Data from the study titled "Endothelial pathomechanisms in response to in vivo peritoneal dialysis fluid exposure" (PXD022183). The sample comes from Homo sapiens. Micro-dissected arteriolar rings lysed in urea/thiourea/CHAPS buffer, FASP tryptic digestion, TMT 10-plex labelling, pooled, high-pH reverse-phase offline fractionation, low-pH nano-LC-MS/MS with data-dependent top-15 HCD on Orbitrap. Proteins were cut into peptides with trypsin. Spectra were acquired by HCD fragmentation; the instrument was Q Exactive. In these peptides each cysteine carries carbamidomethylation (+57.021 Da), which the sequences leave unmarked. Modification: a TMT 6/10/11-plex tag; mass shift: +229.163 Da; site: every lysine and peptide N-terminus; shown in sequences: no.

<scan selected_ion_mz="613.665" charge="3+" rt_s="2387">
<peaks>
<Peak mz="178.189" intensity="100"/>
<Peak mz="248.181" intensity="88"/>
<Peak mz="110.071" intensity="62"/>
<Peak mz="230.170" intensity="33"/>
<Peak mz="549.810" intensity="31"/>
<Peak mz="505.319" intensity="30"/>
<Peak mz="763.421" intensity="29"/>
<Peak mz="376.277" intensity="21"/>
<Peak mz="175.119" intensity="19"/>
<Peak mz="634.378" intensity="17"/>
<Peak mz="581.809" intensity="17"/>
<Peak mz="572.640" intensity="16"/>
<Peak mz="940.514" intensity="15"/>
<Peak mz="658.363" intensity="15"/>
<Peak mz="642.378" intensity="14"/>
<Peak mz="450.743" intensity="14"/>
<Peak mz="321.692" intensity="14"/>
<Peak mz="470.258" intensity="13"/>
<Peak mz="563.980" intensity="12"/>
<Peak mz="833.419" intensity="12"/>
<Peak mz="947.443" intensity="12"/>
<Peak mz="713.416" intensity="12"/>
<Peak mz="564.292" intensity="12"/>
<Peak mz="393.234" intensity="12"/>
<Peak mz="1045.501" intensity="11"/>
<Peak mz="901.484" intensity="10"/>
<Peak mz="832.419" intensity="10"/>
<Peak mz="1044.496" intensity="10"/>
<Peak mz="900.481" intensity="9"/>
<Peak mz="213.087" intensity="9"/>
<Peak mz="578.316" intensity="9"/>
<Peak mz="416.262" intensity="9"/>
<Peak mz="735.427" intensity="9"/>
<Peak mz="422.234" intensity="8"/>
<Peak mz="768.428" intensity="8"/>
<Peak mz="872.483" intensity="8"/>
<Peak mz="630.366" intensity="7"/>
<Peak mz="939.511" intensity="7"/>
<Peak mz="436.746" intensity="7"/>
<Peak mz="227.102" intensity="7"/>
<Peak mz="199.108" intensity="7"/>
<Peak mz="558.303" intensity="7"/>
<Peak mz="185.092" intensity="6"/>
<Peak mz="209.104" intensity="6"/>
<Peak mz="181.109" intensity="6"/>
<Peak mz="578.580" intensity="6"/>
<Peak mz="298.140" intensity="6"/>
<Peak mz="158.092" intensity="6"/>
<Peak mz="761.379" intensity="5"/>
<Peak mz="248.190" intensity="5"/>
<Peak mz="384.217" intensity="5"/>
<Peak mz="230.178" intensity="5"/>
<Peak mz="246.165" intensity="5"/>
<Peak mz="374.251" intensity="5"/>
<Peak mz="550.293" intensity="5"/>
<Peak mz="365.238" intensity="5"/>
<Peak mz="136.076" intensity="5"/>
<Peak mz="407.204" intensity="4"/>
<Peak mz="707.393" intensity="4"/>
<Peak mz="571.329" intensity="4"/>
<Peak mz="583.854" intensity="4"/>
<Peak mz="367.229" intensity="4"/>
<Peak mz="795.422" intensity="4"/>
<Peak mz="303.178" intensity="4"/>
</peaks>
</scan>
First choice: YLQEHPEAHEK - 99%
Theoretical neutral mass: 1837.9728 Da; Explained intensity: 37%; Protein: Dedicator of cytokinesis protein 1 (DOCK1, Q14185); Neutral mass: 1837.973 Da; Residues whose order the peaks leave open: L2-Q3, P6-E7
What each peak is: 110.071 imm(H); 136.076 imm(Y); 230.170 whole tag; 298.140 internal PEA; 321.692 y3 2+; 365.238 a1; 376.277 y1; 393.234 b1; 450.743 b5 2+; 470.258 y6 2+; 505.319 y2; 634.378 b3; 642.378 y3; 713.416 y4; 735.427 a4; 763.421 b4; 872.483 a5; 900.481 b5; 901.484 b5 13C; 939.511 y6